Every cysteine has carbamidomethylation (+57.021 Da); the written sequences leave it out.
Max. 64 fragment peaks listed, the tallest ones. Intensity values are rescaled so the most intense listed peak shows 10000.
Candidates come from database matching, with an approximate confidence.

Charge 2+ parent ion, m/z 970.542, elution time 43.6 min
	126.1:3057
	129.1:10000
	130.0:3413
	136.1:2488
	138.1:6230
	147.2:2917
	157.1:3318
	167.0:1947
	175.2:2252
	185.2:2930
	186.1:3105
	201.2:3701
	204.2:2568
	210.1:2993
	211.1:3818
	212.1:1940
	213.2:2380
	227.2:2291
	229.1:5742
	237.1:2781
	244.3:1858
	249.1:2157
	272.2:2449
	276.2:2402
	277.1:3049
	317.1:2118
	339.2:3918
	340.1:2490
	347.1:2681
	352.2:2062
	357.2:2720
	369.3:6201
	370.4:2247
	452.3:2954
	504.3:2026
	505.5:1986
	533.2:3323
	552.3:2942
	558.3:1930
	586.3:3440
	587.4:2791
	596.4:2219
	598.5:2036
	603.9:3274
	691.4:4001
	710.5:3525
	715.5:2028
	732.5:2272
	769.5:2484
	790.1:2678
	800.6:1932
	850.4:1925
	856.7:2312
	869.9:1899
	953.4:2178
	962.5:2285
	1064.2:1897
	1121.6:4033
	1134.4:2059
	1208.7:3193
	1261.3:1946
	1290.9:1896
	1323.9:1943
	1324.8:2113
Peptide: DLLFKDSAHGFLKVPPR (confidence 99%)
Molecular formula: C91H142N24O23; From protein: Serotransferrin (TF, P02787); Protein positions: 311-327; Protein's organism: Homo sapiens; Neutral mass: 1939.069 Da
Peak annotations: 157.1 y1-H2O | 175.2 y1 | 201.2 a2 | 211.1 b2-H2O | 229.1 b2 | 272.2 y2 | 352.2 y3-NH3 | 369.3 y3 | 370.4 y3 isotope | 596.4 y5 | 691.4 y6-H2O | 715.5 b6-NH3 | 732.5 b6 | 856.7 y7 or y15++ | 1121.6 y10 | 1208.7 y11 | 1323.9 y12

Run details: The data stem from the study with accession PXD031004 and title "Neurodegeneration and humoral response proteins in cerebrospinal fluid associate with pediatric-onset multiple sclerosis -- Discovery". The origin of the sample is Homo sapiens. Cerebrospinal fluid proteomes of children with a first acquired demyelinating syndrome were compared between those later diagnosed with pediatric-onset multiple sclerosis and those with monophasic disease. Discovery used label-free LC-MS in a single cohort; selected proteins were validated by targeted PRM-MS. Sample conditions: material: cerebrospinal fluid; time: first demyelinating attack. Protein digestion was performed with trypsin. Data acquired on Orbitrap Fusion. Fragment masses are of low resolution, good to about 0.5 m/z.